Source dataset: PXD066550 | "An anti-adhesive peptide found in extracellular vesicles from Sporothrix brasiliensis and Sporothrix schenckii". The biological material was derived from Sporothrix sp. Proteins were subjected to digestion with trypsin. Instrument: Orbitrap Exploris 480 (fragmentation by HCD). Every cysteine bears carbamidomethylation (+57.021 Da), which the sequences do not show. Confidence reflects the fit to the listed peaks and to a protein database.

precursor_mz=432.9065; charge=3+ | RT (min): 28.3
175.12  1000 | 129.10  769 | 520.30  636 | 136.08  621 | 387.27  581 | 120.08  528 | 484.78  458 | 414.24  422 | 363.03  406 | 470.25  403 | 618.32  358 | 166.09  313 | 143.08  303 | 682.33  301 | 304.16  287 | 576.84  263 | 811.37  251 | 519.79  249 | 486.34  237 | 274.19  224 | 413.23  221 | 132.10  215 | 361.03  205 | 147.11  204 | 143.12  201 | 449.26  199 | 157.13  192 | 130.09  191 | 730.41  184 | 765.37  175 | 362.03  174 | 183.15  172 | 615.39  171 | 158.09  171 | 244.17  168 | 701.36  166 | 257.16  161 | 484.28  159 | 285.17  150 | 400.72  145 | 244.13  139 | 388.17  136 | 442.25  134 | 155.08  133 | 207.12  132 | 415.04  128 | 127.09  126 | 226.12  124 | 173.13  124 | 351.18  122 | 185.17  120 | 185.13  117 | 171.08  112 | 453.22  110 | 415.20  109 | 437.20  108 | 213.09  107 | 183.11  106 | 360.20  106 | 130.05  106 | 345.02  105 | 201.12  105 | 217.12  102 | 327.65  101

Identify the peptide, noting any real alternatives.
RQQGPDEVIVR
Estimated probability: 0.99

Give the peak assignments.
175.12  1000 [y1] | 129.10  769 [n/a] | 520.30  636 [n/a] | 136.08  621 [n/a] | 387.27  581 [y3] | 120.08  528 [n/a] | 484.78  458 [n/a] | 414.24  422 [y7(2+)] | 363.03  406 [n/a] | 470.25  403 [b4] | 618.32  358 [n/a] | 166.09  313 [n/a] | 143.08  303 [n/a] | 682.33  301 [b6] | 304.16  287 [n/a] | 576.84  263 [n/a] | 811.37  251 [b7] | 519.79  249 [n/a] | 486.34  237 [y4] | 274.19  224 [y2] | 413.23  221 [b3] | 132.10  215 [n/a] | 361.03  205 [n/a] | 147.11  204 [n/a] | 143.12  201 [n/a] | 449.26  199 [n/a] | 157.13  192 [n/a] | 130.09  191 [n/a] | 730.41  184 [y6] | 765.37  175 [n/a] | 362.03  174 [n/a] | 183.15  172 [n/a] | 615.39  171 [y5] | 158.09  171 [y1-17] | 244.17  168 [n/a] | 701.36  166 [n/a] | 257.16  161 [y2-17] | 484.28  159 [n/a] | 285.17  150 [b2] | 400.72  145 [n/a] | 244.13  139 [n/a] | 388.17  136 [n/a] | 442.25  134 [a4] | 155.08  133 [n/a] | 207.12  132 [b3(2+)] | 415.04  128 [n/a] | 127.09  126 [n/a] | 226.12  124 [n/a] | 173.13  124 [n/a] | 351.18  122 [n/a] | 185.17  120 [n/a] | 185.13  117 [n/a] | 171.08  112 [n/a] | 453.22  110 [b4-17] | 415.20  109 [n/a] | 437.20  108 [n/a] | 213.09  107 [n/a] | 183.11  106 [n/a] | 360.20  106 [n/a] | 130.05  106 [n/a] | 345.02  105 [n/a] | 201.12  105 [n/a] | 217.12  102 [n/a] | 327.65  101 [n/a]

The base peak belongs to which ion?
The peak at m/z 175.12 is assigned to y1, which represents the last residue (R), charge 1+.

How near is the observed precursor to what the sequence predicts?
Error in ppm: +2.4 (calculated m/z 432.9055).

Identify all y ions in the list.
y1, y2, y3, y4, y5, y6 and y7.